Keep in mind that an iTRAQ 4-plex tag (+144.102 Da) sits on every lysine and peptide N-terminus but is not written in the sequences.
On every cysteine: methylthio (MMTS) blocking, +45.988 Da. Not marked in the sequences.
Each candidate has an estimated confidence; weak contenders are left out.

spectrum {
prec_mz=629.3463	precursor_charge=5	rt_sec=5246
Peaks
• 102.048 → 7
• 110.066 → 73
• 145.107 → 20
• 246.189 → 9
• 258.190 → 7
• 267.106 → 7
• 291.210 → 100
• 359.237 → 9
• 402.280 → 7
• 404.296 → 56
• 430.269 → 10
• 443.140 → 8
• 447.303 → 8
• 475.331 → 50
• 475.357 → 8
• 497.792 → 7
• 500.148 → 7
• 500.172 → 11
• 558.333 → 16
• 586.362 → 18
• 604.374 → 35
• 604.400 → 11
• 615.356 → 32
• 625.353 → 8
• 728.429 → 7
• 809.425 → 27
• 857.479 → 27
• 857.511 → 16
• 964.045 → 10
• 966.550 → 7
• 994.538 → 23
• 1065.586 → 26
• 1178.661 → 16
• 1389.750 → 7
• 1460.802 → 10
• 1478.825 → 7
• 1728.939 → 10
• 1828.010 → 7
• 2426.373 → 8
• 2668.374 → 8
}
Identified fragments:
145.107: intact tag
258.190: b1
267.106: int EH
291.210: y1
359.237: b2
402.280: a3
404.296: y2
430.269: b3
443.140: int PDDD
475.331: y3
558.333: b4
586.362: y4-H2O
604.374: y4
615.356: b5
625.353: b11 2+
728.429: b6
809.425: b23 3+
857.479: b7
964.045: b18 2+
994.538: b8
1065.586: b9
1178.661: b10
1389.750: b13-H2O
1460.802: b14-H2O
1478.825: b14
1728.939: b16
1828.010: b17
2668.374: b25
Top hit: ITAQGLEHAIAGTALHVVGPDDDIEAIK (very strong)
Chemical formula: C133[13C]6H228N36[15N]2O44; Calculated mass: 3141.6914 Da; Matched intensity: 77%; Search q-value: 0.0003; Measured neutral mass: 3141.695 Da; Order not shown by the fragments: G12-A14, L15-H16, G19-D23

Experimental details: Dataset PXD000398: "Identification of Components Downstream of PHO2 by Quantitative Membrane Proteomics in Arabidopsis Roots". The sample analysed here came from Arabidopsis thaliana. The sample: material: root; fraction: SCX fraction 48. Protease: trypsin. The experiment used TripleTOF 5600 as its mass spectrometer.